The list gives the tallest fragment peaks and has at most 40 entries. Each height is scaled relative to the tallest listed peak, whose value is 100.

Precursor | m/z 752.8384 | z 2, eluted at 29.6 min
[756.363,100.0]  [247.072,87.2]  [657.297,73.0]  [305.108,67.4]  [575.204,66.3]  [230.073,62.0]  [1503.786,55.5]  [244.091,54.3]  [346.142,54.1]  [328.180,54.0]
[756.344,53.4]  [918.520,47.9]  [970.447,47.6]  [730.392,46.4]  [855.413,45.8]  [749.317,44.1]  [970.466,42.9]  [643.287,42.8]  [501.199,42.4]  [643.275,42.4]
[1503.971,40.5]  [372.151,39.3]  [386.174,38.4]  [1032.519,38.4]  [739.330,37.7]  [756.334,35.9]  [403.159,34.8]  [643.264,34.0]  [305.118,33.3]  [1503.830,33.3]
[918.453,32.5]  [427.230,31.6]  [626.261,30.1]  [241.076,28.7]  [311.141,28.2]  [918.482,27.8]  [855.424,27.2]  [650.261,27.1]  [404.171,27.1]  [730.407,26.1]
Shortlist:
1) DQQEAALVDMVNDG: 99%
Modified residues: none
Error: +7.4 ppm
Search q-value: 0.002
Protein: Glutathione S-transferase P (GSTP1, P09211)
Position in protein: 83-96
Assignments:
[756.363,100.0][?]  [247.072,87.2][?]  [657.297,73.0][?]  [305.108,67.4][y3]  [575.204,66.3][?]  [230.073,62.0][?]  [1503.786,55.5][?]  [244.091,54.3][b2]  [346.142,54.1][int(VDM)]  [328.180,54.0][?]
[756.344,53.4][b7]  [918.520,47.9][?]  [970.447,47.6][b9]  [730.392,46.4][?]  [855.413,45.8][?]  [749.317,44.1][y7]  [970.466,42.9][?]  [643.287,42.8][?]  [501.199,42.4][b4]  [643.275,42.4][?]
[1503.971,40.5][?]  [372.151,39.3][b3]  [386.174,38.4][y4-H2O]  [1032.519,38.4][?]  [739.330,37.7][b7-NH3]  [756.334,35.9][?]  [403.159,34.8][?]  [643.264,34.0][b6]  [305.118,33.3][?]  [1503.830,33.3][?]
[918.453,32.5][?]  [427.230,31.6][?]  [626.261,30.1][b6-NH3]  [241.076,28.7][?]  [311.141,28.2][?]  [918.482,27.8][?]  [855.424,27.2][b8]  [650.261,27.1][y6]  [404.171,27.1][y4]  [730.407,26.1][?]

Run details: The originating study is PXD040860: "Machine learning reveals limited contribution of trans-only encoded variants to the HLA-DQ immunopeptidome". Organism(s): Homo sapiens. The sample: run type: fraction series; strain: IHW09063; material: HLA-homozygous B lymphoblastoid cells; medium: RPMI with 15% fetal bovine serum and sodium pyruvate; extract: HLA-DQ-bound peptides (SPVL3 antibody affinity eluate); fraction: RP-HPLC fraction 22. The peptides under study were measured in the absence of a protease digestion step. These spectra were measured on TripleTOF 5600.